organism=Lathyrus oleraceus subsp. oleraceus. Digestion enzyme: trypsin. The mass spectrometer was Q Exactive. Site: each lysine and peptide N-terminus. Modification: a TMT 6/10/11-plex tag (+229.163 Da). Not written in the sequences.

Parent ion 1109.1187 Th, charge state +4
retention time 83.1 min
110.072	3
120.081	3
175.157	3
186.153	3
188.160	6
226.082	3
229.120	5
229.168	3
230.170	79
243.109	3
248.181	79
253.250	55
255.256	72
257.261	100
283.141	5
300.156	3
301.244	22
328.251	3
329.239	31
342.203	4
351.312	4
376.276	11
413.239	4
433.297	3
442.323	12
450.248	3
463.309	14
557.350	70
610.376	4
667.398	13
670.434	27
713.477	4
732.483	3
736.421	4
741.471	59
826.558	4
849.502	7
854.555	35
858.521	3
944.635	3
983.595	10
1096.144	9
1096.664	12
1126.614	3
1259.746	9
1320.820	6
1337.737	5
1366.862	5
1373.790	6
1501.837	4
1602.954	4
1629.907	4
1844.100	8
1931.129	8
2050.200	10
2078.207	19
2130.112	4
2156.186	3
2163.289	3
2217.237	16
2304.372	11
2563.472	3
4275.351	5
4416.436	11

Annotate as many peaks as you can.
376.276 y1 +K | 463.309 y2 +S | 610.376 y3 +F | 667.398 y4 +G | 329.239 b1 +V | 442.323 b2 +L | 557.350 b3 +D | 670.434 b4 +L | 741.471 b5 +A | 854.555 b6 +I | 1320.820 b10 | 1602.954 b13 +PGQ | 858.521 b14++ +L | 1844.100 b15 +Q | 1931.129 b16 +S | 2078.207 b17 +F | 1096.144 b18++ +L | 2304.372 b19 +L | 736.421 y5-H2O | 849.502 y6-H2O | 1126.614 y8-H2O | 301.244 a1 | 713.477 a5 | 826.558 a6 | 2050.200 a17 | 2217.237 parent++ | 229.120 internal LD | 243.109 internal NQ | 283.141 internal PGQ | 300.156 internal DLA | 342.203 internal LDL | 413.239 internal LDLA | 120.081 imm. F | 230.170 cleaved tag

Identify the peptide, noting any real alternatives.
VLDLAIPVNRPGQLQSFLLSGNKNQQNYLSGFSK
Estimated probability: 0.90
Other candidates: nothing close